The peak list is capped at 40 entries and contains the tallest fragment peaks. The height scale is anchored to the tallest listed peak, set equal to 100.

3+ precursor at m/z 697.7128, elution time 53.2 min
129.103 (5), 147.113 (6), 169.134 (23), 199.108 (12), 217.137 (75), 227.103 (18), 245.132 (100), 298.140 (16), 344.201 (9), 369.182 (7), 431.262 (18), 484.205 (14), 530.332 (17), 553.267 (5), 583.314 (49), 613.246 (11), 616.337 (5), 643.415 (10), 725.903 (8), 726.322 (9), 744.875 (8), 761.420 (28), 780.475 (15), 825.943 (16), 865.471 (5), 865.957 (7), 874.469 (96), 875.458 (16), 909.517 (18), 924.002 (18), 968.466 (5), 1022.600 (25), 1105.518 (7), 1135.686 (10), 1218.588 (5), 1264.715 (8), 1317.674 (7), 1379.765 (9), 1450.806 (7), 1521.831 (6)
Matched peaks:
147.113: y1
431.262: y4
530.332: y5
643.415: y6
780.475: y7
909.517: y8
1022.600: y9
1135.686: y10
1379.765: y12
1450.806: y13
725.903: y13^2
1521.831: y14
761.420: y14^2
825.943: y15^2
874.469: y16^2
583.314: y16^3
924.002: y17^2
616.337: y17^3
245.132: b2
344.201: b3
129.103: y1-H2O
865.957: y16-NH3^2
217.137: a2
199.108: internal-PE-CO
227.103: internal-PE
298.140: internal-PEA
484.205: internal-PEAAD
613.246: internal-PEAADE
Match: IMVPEAADEILEHIVGNIK
Estimated probability: 99%
Molecular formula: C93H155N23O29S; Monoisotopic mass: 2090.1082 Da; Bond coverage: 14 of 18; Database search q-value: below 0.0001; Source protein: DUF356 domain-containing protein (MMP1473, Q6LX79); Position in protein: 35-53; Neutral mass: 2090.117 Da

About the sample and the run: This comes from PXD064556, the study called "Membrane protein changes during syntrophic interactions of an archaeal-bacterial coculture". The study's record names Nitratidesulfovibrio vulgaris str. Hildenborough and Methanococcus maripaludis S2. Sample conditions: treatment: monoculture; material: whole cells; medium: CCMA medium, anaerobic, 37 °C; time: stationary phase. Proteins were proteolysed with trypsin. Tandem mass spectra were obtained on Orbitrap Exploris 480 by means of HCD fragmentation.